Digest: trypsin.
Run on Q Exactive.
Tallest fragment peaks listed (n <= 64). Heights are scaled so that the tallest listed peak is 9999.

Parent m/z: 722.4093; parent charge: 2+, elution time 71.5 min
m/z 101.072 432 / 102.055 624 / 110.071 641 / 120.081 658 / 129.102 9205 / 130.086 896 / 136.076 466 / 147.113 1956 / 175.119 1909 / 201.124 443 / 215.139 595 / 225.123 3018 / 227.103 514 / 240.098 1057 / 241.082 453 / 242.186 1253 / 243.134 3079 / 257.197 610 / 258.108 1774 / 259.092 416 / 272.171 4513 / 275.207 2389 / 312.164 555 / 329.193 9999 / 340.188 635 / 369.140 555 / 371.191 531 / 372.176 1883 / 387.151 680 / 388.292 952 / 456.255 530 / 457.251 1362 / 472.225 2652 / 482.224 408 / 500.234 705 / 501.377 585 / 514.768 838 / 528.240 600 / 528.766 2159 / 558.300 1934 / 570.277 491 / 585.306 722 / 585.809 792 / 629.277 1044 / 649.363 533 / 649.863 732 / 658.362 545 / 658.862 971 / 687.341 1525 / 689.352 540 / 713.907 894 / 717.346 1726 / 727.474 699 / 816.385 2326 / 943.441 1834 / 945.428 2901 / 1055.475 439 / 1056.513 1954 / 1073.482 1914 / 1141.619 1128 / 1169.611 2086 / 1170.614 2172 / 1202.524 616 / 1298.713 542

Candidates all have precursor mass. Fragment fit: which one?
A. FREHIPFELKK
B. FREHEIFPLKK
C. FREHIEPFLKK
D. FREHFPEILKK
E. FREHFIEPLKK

Answer: D

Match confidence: confident
Interpreted peaks:
102.055 immonium E
110.071 immonium H
120.081 immonium F
129.102 y1-18
130.086 y1-17
147.113 y1
257.197 y2-18
275.207 y2
340.188 internal-PEI
388.292 y3
472.225 b7^2
501.377 y4
528.766 b8^2
570.277 b4
585.306 b9^2
585.809 b9^2 M+1
649.363 b10^2
649.863 b10^2 M+1
689.352 a5
717.346 b5
727.474 y6
943.441 b7
1141.619 a9
1169.611 b9
1170.614 b9 M+1